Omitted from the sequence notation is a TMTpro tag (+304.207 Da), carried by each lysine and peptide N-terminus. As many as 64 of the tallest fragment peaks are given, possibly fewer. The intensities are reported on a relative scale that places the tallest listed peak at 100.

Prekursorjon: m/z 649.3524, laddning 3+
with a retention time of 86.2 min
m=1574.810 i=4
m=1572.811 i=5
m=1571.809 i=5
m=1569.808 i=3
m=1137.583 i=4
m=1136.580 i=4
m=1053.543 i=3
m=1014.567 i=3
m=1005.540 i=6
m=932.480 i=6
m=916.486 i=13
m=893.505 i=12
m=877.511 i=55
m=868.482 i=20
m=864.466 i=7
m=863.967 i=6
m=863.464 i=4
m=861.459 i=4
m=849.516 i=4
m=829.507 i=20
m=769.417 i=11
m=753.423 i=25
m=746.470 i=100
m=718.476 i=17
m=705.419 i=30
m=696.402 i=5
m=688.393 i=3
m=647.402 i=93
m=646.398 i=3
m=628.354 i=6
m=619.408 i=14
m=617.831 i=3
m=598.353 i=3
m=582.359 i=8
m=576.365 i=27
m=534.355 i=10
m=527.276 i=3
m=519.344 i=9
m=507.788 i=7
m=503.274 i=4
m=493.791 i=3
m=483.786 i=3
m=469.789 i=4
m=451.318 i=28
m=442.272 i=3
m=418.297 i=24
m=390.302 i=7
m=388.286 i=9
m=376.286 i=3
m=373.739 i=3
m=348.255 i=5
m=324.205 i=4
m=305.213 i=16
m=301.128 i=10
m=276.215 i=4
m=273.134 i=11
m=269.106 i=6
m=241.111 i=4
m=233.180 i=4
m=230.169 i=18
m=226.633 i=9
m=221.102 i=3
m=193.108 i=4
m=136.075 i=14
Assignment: LTGAVM[Oxidation]HYGNMK [high]; alternatively LTGAVMHYGNM[Oxidation]K [very low]
The site of the modification is ambiguous.
Mods: oxidation on M6 | Bonds covered: 11 of 11 | Measured neutral mass: 1945.035 Da | Order taken from the database: none
Marked peaks for the leading candidate:
  746.47 b5
  647.40 b4
  451.32 y1
  576.37 b3
  753.42 y4
  418.30 b1
  829.51 b6-CH4SO
  718.48 a5
  305.21 tag ion
  619.41 a4
  136.08 imm. Y
  916.49 y5
  893.51 b6
  273.13 int HY-CO
  301.13 int HY
  519.34 b2
  582.36 y2
  390.30 a1
  696.40 y3
  1137.58 y7-CH4SO M+1
  1136.58 y7-CH4SO
  1053.54 y6
  527.28 y6++

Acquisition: The origin of the sample is Mus musculus. Experimental condition: run type: fraction series; material: soleus muscle; fraction: 30. The protein sample was treated with trypsin for digestion. Spectra were acquired by HCD fragmentation; the instrument was Orbitrap Exploris 480.